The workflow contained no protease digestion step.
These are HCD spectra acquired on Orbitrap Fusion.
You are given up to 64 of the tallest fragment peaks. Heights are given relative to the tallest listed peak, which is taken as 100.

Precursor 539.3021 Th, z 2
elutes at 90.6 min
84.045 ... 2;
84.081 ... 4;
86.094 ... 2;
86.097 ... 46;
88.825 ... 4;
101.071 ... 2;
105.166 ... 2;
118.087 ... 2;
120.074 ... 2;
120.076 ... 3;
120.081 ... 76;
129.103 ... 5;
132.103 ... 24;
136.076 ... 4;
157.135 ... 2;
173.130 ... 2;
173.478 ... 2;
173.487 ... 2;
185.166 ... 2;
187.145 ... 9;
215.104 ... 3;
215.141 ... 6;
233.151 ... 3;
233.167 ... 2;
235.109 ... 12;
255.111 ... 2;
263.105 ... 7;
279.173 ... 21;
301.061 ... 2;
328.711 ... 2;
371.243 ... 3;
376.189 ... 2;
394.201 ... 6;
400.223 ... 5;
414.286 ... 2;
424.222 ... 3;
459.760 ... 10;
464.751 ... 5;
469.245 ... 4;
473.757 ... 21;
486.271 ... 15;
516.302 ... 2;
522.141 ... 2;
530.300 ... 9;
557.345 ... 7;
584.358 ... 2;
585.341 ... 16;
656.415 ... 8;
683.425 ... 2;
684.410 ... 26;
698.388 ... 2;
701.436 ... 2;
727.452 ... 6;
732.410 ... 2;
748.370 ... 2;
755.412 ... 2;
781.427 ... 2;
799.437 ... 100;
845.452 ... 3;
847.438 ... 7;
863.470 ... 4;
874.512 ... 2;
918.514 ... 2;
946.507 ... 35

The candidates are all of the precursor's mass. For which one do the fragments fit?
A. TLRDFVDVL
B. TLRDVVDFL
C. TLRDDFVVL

Answer: B
b and y ions that find a matching peak: 10 for A, 13 for B and 10 for C.

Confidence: 99%
Peak annotations:
* 132.10 = y(1)
* 279.17 = y(2)
* 394.20 = y(3)
* 863.47 = y(7)
* 215.14 = b(2)
* 371.24 = b(3)
* 486.27 = b(4)
* 585.34 = b(5)
* 684.41 = b(6)
* 799.44 = b(7)
* 400.22 = b(7) 2+
* 946.51 = b(8)
* 473.76 = b(8) 2+
* 376.19 = y(3)-H2O
* 845.45 = y(7)-H2O
* 469.25 = b(4)-NH3
* 781.43 = b(7)-H2O
* 464.75 = b(8)-H2O 2+
* 187.15 = a(2)
* 557.35 = a(5)
* 656.42 = a(6)
* 918.51 = a(8)
* 530.30 = prec-H2O 2+
* 215.10 = int DV
* 235.11 = int DF-CO
* 263.11 = int DF
* 86.10 = Imm-L/I
* 120.08 = Imm-F